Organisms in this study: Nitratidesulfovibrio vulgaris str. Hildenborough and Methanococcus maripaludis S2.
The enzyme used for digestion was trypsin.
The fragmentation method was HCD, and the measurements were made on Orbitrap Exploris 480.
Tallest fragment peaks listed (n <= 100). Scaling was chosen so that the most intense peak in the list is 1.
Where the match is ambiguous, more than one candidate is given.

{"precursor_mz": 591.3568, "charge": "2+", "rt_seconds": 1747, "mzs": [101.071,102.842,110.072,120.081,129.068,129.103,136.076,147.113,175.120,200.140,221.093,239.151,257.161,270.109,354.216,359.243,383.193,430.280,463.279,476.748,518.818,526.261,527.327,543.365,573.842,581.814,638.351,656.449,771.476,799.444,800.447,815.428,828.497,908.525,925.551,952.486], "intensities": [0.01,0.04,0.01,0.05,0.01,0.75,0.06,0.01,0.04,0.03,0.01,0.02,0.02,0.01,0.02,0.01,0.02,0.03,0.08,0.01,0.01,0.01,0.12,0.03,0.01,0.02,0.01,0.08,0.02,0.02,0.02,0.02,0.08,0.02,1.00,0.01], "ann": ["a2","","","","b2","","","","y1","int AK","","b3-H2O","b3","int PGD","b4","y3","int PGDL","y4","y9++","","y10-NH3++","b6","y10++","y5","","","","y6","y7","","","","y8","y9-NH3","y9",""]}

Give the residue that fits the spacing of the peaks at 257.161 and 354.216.
Peak-to-peak difference 97.055; matches proline (P), residue mass 97.053.

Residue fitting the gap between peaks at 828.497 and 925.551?
The gap comes to 97.054. The residue that fits is proline (P), residue mass 97.053.

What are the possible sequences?
  GAKPGDLLAALR, probability 0.99

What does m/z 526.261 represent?
m/z 526.261 is assigned as b6, that is, the first 6 residues (GAKPGD), charge 1+.

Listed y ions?
y1, y3, y4, y5, y6, y7, y8, y9 and y10.